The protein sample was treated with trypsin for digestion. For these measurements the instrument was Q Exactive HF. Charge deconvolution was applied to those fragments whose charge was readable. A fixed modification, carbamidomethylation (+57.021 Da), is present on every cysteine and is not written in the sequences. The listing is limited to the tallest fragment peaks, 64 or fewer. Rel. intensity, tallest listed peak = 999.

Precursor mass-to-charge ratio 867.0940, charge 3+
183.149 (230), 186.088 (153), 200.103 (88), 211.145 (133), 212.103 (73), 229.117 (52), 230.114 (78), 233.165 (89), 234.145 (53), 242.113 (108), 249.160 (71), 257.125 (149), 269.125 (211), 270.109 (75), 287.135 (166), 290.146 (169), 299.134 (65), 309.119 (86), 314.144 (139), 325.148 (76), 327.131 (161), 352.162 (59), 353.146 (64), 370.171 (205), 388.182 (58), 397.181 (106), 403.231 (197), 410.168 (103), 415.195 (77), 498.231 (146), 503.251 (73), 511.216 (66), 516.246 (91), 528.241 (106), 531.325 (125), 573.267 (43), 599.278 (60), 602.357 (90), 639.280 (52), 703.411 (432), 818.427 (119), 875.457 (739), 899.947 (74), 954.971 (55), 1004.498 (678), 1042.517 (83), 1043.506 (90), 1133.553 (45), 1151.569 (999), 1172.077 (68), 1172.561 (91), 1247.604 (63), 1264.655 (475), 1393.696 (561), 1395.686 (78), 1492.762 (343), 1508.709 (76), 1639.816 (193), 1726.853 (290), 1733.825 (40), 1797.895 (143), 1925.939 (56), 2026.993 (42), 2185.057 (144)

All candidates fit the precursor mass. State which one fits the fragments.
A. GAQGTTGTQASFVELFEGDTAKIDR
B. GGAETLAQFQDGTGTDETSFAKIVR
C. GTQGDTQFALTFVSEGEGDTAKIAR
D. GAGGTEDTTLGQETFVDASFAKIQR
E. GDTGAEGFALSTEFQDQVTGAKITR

A = GAQGTTGTQASFVELFEGDTAKIDR. Looking at matched b and y ions, we get 25 for A, 1 for B, 1 for C, 2 for D and 1 for E.

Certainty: confident, 99%
Explained peaks:
ion	m/z
int QG	186.088
int AQ	200.103
int TQ-H2O	212.103
int VE	229.117
int TQ	230.114
b3	257.125
int QGT-H2O	269.125
int QGT	287.135
y2	290.146
b4	314.144
int QGTT	388.182
b5-H2O	397.181
y3	403.231
b5	415.195
b6-H2O	498.231
b6	516.246
y4	531.325
b7	573.267
y5	602.357
y6	703.411
y7	818.427
y8	875.457
y17-NH3^2	954.971
y9	1004.498
y19^2	1042.517
y10-H2O	1133.553
y10	1151.569
y22^2	1172.077
y11	1264.655
y12	1393.696
y13	1492.762
y14	1639.816
y15	1726.853
y16	1797.895
y17	1925.939
y18	2026.993
y20	2185.057